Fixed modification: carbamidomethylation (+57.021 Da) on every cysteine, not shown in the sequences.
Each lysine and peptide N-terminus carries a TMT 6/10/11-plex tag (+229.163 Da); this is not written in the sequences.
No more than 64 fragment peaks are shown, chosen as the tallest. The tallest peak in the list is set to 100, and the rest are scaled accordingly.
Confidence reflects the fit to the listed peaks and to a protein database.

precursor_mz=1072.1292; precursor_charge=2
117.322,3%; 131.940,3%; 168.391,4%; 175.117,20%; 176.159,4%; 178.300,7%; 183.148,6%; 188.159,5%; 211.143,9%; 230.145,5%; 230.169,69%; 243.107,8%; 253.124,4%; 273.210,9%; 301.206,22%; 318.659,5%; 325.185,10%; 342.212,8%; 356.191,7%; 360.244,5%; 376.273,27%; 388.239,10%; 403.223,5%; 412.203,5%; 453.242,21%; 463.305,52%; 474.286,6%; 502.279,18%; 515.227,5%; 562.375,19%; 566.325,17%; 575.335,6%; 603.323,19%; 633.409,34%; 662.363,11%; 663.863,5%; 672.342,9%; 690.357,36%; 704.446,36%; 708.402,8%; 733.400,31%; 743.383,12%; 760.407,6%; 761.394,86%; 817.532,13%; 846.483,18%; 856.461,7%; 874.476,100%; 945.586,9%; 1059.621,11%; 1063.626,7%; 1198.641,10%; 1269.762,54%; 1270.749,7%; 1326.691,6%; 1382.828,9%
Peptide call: ASNTSALPINQIAAVSK
Assignment confidence: 99%
Elemental formula: C88[13C]8H165N23[15N]2O29 | Precursor error: +1.1 ppm | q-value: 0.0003 | Species: Mus musculus | Termini: one end was not made by the enzyme | Stretches of unproven order: P8-I9
Assignments: int(LP-CO) (183.15), int(LP) (211.14), intact tag (230.17), int(NQ) (243.11), a1 (273.21), b1 (301.21), int(PIN) (325.19), int(INQ) (356.19), a2 (360.24), y1 (376.27), b2 (388.24), int(PINQ) (453.24), y2 (463.31), a3 (474.29), b3 (502.28), y3 (562.38), int(PINQI) (566.33), a4 (575.34), b4 (603.32), y4 (633.41), a5 (662.36), b5-H2O (672.34), b5 (690.36), y5 (704.45), a6 (733.40), b6-H2O (743.38), b6 (761.39), y6 (817.53), a7 (846.48), b7-H2O (856.46), b7 (874.48), y7 (945.59), y8 (1059.62), y10 (1269.76)

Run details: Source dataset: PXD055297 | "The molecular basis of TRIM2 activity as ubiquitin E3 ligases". Species listed for the study: Homo sapiens and Mus musculus. Sample conditions: method: TMT isobaric labelling, high pH reversed-phase fractionation, nanoLC-MS/MS DDA; fraction: fraction 3. The protease used was trypsin. These are HCD spectra.